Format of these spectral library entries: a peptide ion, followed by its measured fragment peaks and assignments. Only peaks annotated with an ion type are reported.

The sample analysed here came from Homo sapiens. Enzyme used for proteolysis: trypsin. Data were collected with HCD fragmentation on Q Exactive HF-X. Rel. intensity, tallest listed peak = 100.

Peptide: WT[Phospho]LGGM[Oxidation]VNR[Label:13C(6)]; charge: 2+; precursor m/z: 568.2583
add_peak(655.330, 100.00) <y6>
add_peak(591.332, 77.73) <y6-CH4SO>
add_peak(851.455, 53.01) <y8-H3PO4>
add_peak(704.417, 52.71) <y7-CH4SO>
add_peak(768.414, 41.40) <y7>
add_peak(270.124, 35.85) <b2-H3PO4>
add_peak(519.268, 22.93) <parent-H3PO4++>
add_peak(598.313, 22.81) <y5>
add_peak(295.185, 8.29) <y2>
add_peak(383.211, 7.83) <b3-H3PO4>
add_peak(394.252, 7.68) <y3>
add_peak(541.289, 7.10) <y4>
add_peak(368.102, 6.53) <b2>
add_peak(278.158, 5.54) <y2-NH3>
Conf.: 0.99

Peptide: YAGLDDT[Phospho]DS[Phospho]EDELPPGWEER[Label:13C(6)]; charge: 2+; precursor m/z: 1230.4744
add_peak(876.432, 100.00) <y7>
add_peak(779.383, 14.00) <y6>
add_peak(989.517, 7.40) <y8>
add_peak(682.324, 5.24) <y5>
add_peak(858.418, 5.02) <y7-H2O>
add_peak(292.130, 4.29) <b3>
add_peak(1118.558, 3.96) <y9>
add_peak(310.184, 3.47) <y2>
add_peak(1233.588, 3.35) <y10>
add_peak(439.222, 3.24) <y3>
add_peak(1431.646, 3.03) <y12-H3PO4>
add_peak(1486.546, 2.89) <b13-H3PO4>
add_peak(696.305, 2.57) <PPGWEE internal>
add_peak(235.108, 2.39) <b2>
add_peak(377.219, 2.37) <a4>
add_peak(625.303, 2.28) <y4>
add_peak(1373.434, 2.24) <b12-H3PO4>
add_peak(207.114, 1.89) <a2>
add_peak(211.145, 1.89) <LP internal>
add_peak(340.186, 1.86) <ELP internal>
add_peak(405.218, 1.84) <b4>
add_peak(1362.608, 1.73) <y11>
add_peak(1129.378, 1.73) <b10-H3PO4>
Conf.: 0.99